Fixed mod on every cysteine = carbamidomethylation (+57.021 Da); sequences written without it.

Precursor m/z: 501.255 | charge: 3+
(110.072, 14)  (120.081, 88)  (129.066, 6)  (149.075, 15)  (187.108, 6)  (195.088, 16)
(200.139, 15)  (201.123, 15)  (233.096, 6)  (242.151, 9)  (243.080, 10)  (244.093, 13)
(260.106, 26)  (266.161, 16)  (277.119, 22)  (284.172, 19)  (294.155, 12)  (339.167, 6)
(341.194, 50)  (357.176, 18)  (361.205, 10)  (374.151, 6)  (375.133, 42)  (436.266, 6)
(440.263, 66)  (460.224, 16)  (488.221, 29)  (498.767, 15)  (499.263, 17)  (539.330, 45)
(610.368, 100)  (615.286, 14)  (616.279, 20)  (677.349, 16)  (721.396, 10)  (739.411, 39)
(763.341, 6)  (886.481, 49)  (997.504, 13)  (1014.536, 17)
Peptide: MQN[+0.9840]IQFEAVVGHK - 0.98
Modified residues: deamidation on N3 | Formula: C66H104N18O20S | Calculated mass: 1500.7395 Da | Intensity explained: 90% | Bonds covered: 10 of 12 | Protein match: 17-beta-hydroxysteroid dehydrogenase 13 (HSD17B13, Q7Z5P4) | Protein's organism: Homo sapiens | Observed mass: 1500.743 Da
Explained peaks: [(610.368, "y_6"), (120.081, "imm. F"), (440.263, "y_4"), (341.194, "y_3"), (886.481, "y_8"), (539.330, "y_5"), (375.133, "b_3"), (739.411, "y_7"), (488.221, "b_4"), (260.106, "b_2"), (277.119, "int(FE)"), (616.279, "b_5"), (284.172, "y_2"), (357.176, "int(QN[+0.9840]I)"), (499.263, "y_9-NH3^2"), (1014.536, "y_9"), (195.088, "int(GH)"), (460.224, "a_4"), (266.161, "y_2-H2O"), (677.349, "y_12-NH3^2"), (498.767, "y_9-H2O^2"), (110.072, "imm. H"), (244.093, "int(QN[+0.9840])"), (997.504, "y_9-NH3"), (294.155, "int(VGH)"), (721.396, "y_7-H2O"), (361.205, "y_7-H2O^2"), (243.080, "b_2-NH3"), (242.151, "int(IQ)"), (763.341, "b_6")]

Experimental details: Species sampled: Homo sapiens. Cleaved with trypsin. The data were collected using HCD fragmentation.